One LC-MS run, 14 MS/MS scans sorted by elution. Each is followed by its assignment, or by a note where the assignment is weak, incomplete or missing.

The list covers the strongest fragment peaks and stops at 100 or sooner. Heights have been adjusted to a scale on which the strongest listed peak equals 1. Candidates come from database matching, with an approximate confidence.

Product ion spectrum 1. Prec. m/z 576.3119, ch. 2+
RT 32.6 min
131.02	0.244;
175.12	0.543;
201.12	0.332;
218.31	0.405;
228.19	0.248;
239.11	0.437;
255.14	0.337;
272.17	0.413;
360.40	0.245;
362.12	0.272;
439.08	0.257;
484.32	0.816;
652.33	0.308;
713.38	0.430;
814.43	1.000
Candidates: {"VTHTNDIVPR": 0.99}
Calculated monoisotopic mass: 1150.6095 Da | Share of listed intensity explained: 69% | Backbone bonds with an ion: 6 of 9
Fragment matches: y1 +R at 175.12, y2 +P at 272.17, y4 +IV at 484.32, y6 +ND at 713.38, y7 +T at 814.43, b2 +VT at 201.12, y2-17 at 255.14, TH internal at 239.11

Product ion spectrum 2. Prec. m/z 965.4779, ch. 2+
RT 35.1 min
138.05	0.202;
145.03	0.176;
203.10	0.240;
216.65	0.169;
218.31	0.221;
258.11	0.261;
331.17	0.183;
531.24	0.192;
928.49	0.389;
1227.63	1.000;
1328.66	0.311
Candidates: {"TTAGEAATPTTPAAETGLNR": 0.90}
Calculated monoisotopic mass: 1928.9439 Da | Share of listed intensity explained: 77% | Backbone bonds with an ion: 6 of 19
Fragment matches: y9 at 928.49, y12 +PTT at 1227.63, y13 +T at 1328.66, b2 +TT at 203.10, b4 +AG at 331.17, b6 +EA at 531.24, AGE internal at 258.11

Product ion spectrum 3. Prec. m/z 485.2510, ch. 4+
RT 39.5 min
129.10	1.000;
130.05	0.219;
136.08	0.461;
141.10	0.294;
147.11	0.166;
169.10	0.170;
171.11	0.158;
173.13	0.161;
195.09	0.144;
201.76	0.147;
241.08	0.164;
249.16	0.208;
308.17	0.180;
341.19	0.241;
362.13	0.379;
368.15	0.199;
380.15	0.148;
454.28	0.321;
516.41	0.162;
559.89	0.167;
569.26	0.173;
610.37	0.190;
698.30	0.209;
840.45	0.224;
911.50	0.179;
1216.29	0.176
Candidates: {"EEAKEEITPATEGVLGHK": 0.90}
Calculated monoisotopic mass: 1936.9742 Da | Share of listed intensity explained: 49% | Backbone bonds with an ion: 6 of 17
Fragment matches: y1 +K at 147.11, y3 +GH at 341.19, y4 +L at 454.28, y6 +GV at 610.37, y8 +TE at 840.45, y9 +A at 911.50, y1-18 at 129.10, b2-18 at 241.08, b5-18 at 569.26, b6-18 at 698.30, LGH internal at 308.17

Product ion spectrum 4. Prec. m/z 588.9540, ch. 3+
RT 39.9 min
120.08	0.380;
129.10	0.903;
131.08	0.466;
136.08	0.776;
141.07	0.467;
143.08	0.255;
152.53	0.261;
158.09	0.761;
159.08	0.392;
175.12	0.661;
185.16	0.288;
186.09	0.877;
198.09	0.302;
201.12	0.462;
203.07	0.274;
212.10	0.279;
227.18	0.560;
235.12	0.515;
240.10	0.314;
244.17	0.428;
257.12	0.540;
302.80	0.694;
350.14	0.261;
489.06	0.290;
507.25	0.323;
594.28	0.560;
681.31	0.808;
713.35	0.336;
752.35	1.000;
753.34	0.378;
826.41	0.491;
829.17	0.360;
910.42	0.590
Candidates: {"NAASLANAAASAASSGSSTR": 0.90}
Calculated monoisotopic mass: 1763.8398 Da | Share of listed intensity explained: 53% | Backbone bonds with an ion: 9 of 19
Fragment matches: y1 +R at 175.12, y5 at 507.25, y6 +S at 594.28, y7 +S at 681.31, y8 +A at 752.35, y10 +SA at 910.42, b2 +NA at 186.09, b3 +A at 257.12, b8 at 713.35, b3-17 at 240.10, a2 at 158.09, AS-28 internal at 131.08, AS-18 internal at 141.07, AS internal at 159.08, SL internal at 201.12

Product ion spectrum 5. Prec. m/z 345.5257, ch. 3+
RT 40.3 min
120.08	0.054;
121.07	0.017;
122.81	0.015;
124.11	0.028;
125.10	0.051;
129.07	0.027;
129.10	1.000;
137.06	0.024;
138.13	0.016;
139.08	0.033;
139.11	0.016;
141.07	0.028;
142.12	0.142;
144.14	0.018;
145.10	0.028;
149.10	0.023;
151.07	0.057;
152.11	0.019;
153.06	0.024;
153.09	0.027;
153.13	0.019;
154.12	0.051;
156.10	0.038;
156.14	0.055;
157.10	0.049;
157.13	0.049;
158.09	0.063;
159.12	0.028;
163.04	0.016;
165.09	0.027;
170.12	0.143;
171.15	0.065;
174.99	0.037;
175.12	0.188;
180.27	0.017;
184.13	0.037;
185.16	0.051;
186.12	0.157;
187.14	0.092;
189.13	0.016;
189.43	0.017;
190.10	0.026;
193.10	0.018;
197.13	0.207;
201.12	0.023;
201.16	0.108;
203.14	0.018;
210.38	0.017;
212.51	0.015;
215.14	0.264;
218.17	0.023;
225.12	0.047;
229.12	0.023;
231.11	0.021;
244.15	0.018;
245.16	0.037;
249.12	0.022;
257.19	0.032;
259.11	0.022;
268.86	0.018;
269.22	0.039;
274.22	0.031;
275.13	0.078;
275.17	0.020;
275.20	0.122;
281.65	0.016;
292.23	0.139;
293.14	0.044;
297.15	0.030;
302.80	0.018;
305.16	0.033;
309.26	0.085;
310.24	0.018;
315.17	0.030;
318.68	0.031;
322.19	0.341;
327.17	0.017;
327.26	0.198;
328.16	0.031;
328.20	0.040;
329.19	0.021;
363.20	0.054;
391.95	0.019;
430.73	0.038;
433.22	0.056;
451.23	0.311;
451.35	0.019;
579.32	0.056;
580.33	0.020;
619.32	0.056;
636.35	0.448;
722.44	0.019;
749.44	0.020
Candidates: {"GVELGKEFR": 0.99}
Calculated monoisotopic mass: 1033.5556 Da | Share of listed intensity explained: 48% | Backbone bonds with an ion: 7 of 8
Fragment matches: y1 +R at 175.12, y2 +F at 322.19, y3 +E at 451.23, y4 +K at 579.32, y5 +G at 636.35, y5^2 at 318.68, y6 +L at 749.44, b2 +GV at 157.10, b8^2 at 430.73, y1-17 at 158.09, y2-17 at 305.16, y3-18 at 433.22, y4-17^2 at 281.65, y5-17 at 619.32, a2 at 129.10, GK internal at 186.12, VE-28 internal at 201.12, VE internal at 229.12, GKE-18 internal at 297.15, GKE internal at 315.17, Imm-F at 120.08

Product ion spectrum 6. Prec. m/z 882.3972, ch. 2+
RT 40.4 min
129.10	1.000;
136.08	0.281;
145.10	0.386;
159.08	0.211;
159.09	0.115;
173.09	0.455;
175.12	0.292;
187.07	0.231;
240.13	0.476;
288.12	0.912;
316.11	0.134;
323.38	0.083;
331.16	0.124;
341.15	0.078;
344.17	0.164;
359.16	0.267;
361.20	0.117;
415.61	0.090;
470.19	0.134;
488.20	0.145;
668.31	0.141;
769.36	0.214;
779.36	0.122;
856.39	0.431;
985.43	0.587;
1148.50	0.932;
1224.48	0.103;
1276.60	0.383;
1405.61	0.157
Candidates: {"TADAEKYESTSGYWR": 0.99}
Calculated monoisotopic mass: 1762.7798 Da | Share of listed intensity explained: 78% | Backbone bonds with an ion: 11 of 14
Fragment matches: y1 +R at 175.12, y2 +W at 361.20, y5 +SGY at 668.31, y6 +T at 769.36, y7 +S at 856.39, y8 +E at 985.43, y9 +Y at 1148.50, y10 +K at 1276.60, b2 +TA at 173.09, b3 +D at 288.12, b4 +A at 359.16, b5 +E at 488.20, b7 +KY at 779.36, y2-17 at 344.17, b4-18 at 341.15, b5-18 at 470.19, a2 at 145.10, a4 at 331.16, AD-28 internal at 159.08, AD internal at 187.07, DAE internal at 316.11, Imm-Y at 136.08, Imm-W at 159.09

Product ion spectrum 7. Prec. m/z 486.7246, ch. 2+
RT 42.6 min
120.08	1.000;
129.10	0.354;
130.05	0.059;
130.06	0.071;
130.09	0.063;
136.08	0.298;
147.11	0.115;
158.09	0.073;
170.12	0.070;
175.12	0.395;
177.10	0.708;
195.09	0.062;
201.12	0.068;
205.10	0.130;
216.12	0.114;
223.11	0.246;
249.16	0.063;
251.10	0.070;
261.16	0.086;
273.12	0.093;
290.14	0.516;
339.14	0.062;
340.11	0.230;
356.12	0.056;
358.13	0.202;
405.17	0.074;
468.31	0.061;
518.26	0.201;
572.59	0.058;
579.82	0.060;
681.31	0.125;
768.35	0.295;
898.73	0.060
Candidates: {"GFSYLDDR": 0.99}
Calculated monoisotopic mass: 971.4349 Da | Share of listed intensity explained: 69% | Backbone bonds with an ion: 6 of 7
Fragment matches: y1 +R at 175.12, y2 +D at 290.14, y3 +D at 405.17, y4 +L at 518.26, y5 +Y at 681.31, y6 +S at 768.35, b2 +GF at 205.10, y1-17 at 158.09, y2-17 at 273.12, a2 at 177.10, SY-28 internal at 223.11, SY internal at 251.10, Imm-F at 120.08, Imm-Y at 136.08

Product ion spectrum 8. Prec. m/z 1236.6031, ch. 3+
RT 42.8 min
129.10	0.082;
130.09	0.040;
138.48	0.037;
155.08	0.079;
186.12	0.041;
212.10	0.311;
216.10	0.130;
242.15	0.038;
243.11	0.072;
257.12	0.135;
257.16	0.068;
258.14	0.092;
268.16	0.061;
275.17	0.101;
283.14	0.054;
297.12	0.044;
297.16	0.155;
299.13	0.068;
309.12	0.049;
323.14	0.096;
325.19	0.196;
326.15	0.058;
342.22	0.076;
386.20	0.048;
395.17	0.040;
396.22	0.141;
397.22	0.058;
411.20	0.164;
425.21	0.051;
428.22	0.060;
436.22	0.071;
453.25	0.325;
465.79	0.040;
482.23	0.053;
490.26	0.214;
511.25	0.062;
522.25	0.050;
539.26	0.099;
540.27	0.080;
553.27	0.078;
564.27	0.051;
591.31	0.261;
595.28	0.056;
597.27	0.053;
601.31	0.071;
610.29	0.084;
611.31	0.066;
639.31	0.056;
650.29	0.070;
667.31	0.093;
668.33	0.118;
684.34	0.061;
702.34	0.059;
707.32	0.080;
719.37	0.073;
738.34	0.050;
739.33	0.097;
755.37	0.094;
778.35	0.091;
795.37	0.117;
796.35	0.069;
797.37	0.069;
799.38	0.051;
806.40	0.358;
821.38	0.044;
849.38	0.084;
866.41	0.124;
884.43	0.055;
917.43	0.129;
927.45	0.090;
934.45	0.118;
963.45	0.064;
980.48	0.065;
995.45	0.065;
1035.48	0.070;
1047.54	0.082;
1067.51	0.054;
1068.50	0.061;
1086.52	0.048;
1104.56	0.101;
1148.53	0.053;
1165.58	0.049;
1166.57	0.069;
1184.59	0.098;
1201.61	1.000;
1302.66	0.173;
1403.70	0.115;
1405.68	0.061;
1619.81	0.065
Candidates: {"AANPAQNQAEGLAGEPNLQSQSQTTPGLQSQTSQQK": 0.99}
Calculated monoisotopic mass: 3706.7783 Da | Share of listed intensity explained: 72% | Backbone bonds with an ion: 18 of 35
Fragment matches: y2 +QK at 275.17, y4 +SQ at 490.26, y5 +T at 591.31, y6 +Q at 719.37, y7 +S at 806.40, y8 +Q at 934.45, y9 +L at 1047.54, y10 +G at 1104.56, y11 +P at 1201.61, y11^2 at 601.31, y12 +T at 1302.66, y13 +T at 1403.70, b3 +AAN at 257.12, b5 +PA at 425.21, b6 +Q at 553.27, b7 +N at 667.31, b8 +Q at 795.37, b9 +A at 866.41, b10 +E at 995.45, y1-18 at 129.10, y1-17 at 130.09, y2-18 at 257.16, y2-17 at 258.14, y3-17 at 386.20, y6-17 at 702.34, y8-17 at 917.43, y11-17 at 1184.59, y20-17^2 at 1086.52, b7-17 at 650.29, b8-17 at 778.35, b9-17 at 849.38, b12-17 at 1148.53, PG internal at 155.08, NP internal at 212.10, QS internal at 216.10, QN internal at 243.11, PGL internal at 268.16, ANP internal at 283.14, PAQ internal at 297.16, PNL internal at 325.19, PGLQ internal at 396.22, NPAQ internal at 411.20, PNLQ internal at 453.25, PAQNQ internal at 539.26, PNLQS internal at 540.27, PAQNQA internal at 610.29, PGLQSQ internal at 611.31, PNLQSQ internal at 668.33

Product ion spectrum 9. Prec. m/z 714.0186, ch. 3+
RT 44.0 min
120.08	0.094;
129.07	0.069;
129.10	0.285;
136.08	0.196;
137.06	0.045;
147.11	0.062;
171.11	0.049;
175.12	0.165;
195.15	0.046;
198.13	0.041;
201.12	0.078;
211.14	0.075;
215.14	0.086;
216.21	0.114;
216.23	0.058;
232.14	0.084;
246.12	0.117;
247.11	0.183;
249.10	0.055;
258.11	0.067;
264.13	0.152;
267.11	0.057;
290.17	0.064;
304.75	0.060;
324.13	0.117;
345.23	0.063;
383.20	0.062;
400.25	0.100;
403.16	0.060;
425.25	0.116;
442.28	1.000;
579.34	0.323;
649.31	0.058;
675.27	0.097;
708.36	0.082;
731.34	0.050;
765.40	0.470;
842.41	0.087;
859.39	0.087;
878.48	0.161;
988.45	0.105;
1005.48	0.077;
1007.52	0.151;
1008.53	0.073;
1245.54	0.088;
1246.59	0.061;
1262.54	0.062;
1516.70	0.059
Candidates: {"QYEDRIAEQEIGEHPLGR": 0.99}
Calculated monoisotopic mass: 2139.0345 Da | Share of listed intensity explained: 67% | Backbone bonds with an ion: 9 of 17
Fragment matches: y1 +R at 175.12, y2 +G at 232.14, y3 +L at 345.23, y4 +P at 442.28, y5 +H at 579.34, y5^2 at 290.17, y7 +GE at 765.40, y7^2 at 383.20, y8 +I at 878.48, y9 +E at 1007.52, b8 at 1005.48, y4-17 at 425.25, b3-18 at 403.16, b5-17 at 675.27, b7-17 at 859.39, b8-17 at 988.45, b10-17 at 1245.54, a2 at 264.13, IG internal at 171.11, PL internal at 211.14, EH-18 internal at 249.10, EQ internal at 258.11, EH internal at 267.11, GEH internal at 324.13, Imm-Y at 136.08

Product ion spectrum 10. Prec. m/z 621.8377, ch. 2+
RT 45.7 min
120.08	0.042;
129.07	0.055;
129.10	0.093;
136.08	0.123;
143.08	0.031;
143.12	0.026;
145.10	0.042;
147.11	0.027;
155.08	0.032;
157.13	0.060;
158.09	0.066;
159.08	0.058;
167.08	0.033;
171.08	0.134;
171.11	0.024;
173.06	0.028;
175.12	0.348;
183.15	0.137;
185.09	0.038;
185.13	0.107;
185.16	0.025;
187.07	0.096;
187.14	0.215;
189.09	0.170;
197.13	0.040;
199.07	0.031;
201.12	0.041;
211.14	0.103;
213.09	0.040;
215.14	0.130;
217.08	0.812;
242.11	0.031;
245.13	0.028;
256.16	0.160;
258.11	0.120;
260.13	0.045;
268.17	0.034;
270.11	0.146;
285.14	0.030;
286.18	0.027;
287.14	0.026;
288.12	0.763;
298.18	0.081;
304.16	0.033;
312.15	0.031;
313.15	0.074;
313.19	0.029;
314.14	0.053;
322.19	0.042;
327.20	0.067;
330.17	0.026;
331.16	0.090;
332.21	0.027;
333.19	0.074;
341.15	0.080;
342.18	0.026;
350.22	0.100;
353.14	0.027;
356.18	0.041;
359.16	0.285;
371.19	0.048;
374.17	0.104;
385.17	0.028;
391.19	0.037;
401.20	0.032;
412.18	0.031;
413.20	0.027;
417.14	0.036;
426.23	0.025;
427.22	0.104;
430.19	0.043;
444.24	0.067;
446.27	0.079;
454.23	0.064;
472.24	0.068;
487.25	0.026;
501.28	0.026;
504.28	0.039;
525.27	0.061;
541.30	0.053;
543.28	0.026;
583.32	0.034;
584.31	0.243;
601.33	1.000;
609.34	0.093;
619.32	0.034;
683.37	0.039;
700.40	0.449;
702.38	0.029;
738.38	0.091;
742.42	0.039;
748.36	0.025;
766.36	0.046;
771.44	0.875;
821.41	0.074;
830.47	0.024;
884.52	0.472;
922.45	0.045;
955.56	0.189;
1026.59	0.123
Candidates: {"EGTLAIPAVESR": 0.95}
Calculated monoisotopic mass: 1241.6616 Da | Share of listed intensity explained: 28% | Backbone bonds with an ion: 6 of 11
Fragment matches: y1 +R at 175.12, y3 +ES at 391.19, y7 at 771.44, y9 +LA at 955.56, b2 +EG at 187.07, b3 +T at 288.12, b4 +L at 401.20, b5 +A at 472.24, y1-17 at 158.09, y2-17 at 245.13, y3-17 at 374.17, b3-18 at 270.11, b5-18 at 454.23, a2 at 159.08, a3 at 260.13, a5 at 444.24, PAV internal at 268.17, TLA internal at 286.18
Looks chimeric with: VLHPGDM[Oxidation]ITM[Oxidation]EYIASR, 3+, precursor 622.30. Ions: y3 at 333.19, b3 at 350.22, y4 at 446.27, y5 at 609.34, b6 at 619.32, y6 at 738.38, b7 at 766.36

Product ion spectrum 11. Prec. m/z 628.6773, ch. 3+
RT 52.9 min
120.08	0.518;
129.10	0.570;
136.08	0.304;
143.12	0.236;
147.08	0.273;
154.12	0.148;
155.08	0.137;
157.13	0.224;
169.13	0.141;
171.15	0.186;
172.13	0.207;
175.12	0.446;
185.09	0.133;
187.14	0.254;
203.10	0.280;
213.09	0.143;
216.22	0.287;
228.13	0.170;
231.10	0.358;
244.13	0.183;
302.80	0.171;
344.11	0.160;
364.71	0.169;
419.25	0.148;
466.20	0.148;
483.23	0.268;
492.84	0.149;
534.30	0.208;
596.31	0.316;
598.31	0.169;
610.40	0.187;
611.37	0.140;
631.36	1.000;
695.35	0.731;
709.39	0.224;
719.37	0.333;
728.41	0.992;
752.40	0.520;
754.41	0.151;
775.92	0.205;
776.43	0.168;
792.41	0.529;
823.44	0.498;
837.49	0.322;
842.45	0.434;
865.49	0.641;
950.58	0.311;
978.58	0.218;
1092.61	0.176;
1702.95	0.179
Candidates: {"VGLPNRDLINPPYM[Oxidation]IR": 0.90}
Calculated monoisotopic mass: 1883.0087 Da | Share of listed intensity explained: 51% | Backbone bonds with an ion: 7 of 15
Fragment matches: y1 +R at 175.12, y4 +YM[Oxidation]I at 598.31, y5 +P at 695.35, y6 +P at 792.41, b7 at 752.40, b8 +L at 865.49, b9 +I at 978.58, b10 +N at 1092.61, y4-64 at 534.30, y5-64 at 631.36, y6-64 at 728.41, a2 at 129.10, a8 at 837.49, a9 at 950.58, PNRD internal at 483.23, PNRDL internal at 596.31, Imm-Y at 136.08

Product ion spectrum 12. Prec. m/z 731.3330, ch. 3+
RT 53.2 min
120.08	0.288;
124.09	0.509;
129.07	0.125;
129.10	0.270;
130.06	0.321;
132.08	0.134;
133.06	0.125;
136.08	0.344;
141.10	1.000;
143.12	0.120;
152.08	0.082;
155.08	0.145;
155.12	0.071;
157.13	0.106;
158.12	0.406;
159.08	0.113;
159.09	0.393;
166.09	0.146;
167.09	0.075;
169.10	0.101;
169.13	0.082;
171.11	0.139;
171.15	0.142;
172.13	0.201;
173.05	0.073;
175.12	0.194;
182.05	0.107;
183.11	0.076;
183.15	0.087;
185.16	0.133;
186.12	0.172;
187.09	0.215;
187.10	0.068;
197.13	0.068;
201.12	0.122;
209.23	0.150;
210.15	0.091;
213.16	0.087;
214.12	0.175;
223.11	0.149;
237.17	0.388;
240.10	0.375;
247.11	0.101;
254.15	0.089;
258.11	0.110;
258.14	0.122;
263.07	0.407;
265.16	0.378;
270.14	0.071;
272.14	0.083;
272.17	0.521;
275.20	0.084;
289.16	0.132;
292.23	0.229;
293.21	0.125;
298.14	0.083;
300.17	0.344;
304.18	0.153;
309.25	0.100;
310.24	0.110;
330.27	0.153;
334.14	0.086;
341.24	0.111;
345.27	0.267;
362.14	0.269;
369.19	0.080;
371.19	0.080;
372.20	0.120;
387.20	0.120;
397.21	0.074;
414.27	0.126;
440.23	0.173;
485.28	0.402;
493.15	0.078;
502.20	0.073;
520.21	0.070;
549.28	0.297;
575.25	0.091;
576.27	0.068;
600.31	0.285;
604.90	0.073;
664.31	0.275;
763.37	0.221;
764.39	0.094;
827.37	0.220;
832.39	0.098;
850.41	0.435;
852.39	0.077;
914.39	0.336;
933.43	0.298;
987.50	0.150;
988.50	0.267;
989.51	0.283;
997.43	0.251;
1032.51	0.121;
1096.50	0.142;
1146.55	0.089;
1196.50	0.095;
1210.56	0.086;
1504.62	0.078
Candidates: {"IWSSVDMVNVM[Oxidation]SYDLM[Oxidation]NR": 0.55, "IWSSVDM[Oxidation]VNVMSYDLM[Oxidation]NR": 0.35}
Localization is not certain.
Fragment matches for the leading candidate: y1 +R at 175.12, y2 +N at 289.16, y4 +LM[Oxidation] at 549.28, y5 +D at 664.31, y6 +Y at 827.37, y7 +S at 914.39, b2 +IW at 300.17, b3 +S at 387.20, y4-64 at 485.28, y5-64 at 600.31, y6-64 at 763.37, y7-64 at 850.41, y8-64 at 997.43, b3-18 at 369.19, a2 at 272.17, precursor^2 at 1096.50, Imm-Y at 136.08, Imm-W at 159.09

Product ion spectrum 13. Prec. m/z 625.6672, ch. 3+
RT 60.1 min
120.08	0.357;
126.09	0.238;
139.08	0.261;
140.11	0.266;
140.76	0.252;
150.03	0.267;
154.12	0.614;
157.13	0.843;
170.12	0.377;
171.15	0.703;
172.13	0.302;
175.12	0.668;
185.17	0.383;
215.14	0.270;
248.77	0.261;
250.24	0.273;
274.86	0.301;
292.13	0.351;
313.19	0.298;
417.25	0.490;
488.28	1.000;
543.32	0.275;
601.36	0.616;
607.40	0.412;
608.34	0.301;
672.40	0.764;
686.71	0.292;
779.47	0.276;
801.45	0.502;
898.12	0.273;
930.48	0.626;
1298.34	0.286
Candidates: {"VLAQYQEIEEALALER": 0.90}
Calculated monoisotopic mass: 1873.9785 Da | Share of listed intensity explained: 40% | Backbone bonds with an ion: 7 of 15
Fragment matches: y1 +R at 175.12, y3 +LE at 417.25, y4 +A at 488.28, y5 +L at 601.36, y6 +A at 672.40, y7 +E at 801.45, y8 +E at 930.48, a2 at 185.17, LAQ internal at 313.19

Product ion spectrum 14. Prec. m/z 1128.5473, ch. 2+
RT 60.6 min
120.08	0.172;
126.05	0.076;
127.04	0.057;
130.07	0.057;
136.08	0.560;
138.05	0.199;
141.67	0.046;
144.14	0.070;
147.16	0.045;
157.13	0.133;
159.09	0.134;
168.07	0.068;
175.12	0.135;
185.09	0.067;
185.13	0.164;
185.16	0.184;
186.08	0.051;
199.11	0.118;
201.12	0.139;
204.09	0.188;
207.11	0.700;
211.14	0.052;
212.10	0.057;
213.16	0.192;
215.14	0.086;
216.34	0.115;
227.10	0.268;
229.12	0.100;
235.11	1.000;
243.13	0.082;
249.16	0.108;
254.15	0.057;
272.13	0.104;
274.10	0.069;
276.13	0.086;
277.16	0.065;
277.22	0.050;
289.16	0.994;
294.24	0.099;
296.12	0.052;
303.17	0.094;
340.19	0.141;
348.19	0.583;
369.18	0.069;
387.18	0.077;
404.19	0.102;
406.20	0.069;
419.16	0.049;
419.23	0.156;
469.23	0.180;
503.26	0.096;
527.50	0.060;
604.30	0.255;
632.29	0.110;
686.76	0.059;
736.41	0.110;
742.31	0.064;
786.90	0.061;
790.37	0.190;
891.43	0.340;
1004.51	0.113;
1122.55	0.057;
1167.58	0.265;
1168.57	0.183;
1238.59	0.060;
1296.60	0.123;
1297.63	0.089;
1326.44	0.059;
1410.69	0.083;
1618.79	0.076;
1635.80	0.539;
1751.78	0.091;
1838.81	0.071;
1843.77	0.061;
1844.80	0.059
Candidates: {"AYIASDPELEYITWTVDNR": 0.99}
Calculated monoisotopic mass: 2255.0746 Da | Share of listed intensity explained: 66% | Backbone bonds with an ion: 12 of 18
Fragment matches: y1 +R at 175.12, y2 +N at 289.16, y3 +D at 404.19, y4 +V at 503.26, y5 +T at 604.30, y7 +TW at 891.43, y8 +I at 1004.51, y9 +Y at 1167.58, y13 at 1635.80, b2 +AY at 235.11, b3 +I at 348.19, b4 +A at 419.23, y2-17 at 272.13, a2 at 207.11, IA-28 internal at 157.13, IA internal at 185.13, PE-28 internal at 199.11, TV internal at 201.12, IT internal at 215.14, PE internal at 227.10, EL internal at 243.13, YI-28 internal at 249.16, ASD internal at 274.10, YI internal at 277.16, PEL internal at 340.19, LEY internal at 406.20, PELE internal at 469.23, PELEY internal at 632.29, Imm-Y at 136.08, Imm-W at 159.09

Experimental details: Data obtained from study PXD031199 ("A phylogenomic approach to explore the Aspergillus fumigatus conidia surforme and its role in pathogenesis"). Experimental condition: material: conidial surface peptides (trypsin shaving); medium: potato dextrose agar. The proteins were cleaved with trypsin. MS instrument: Q Exactive HF.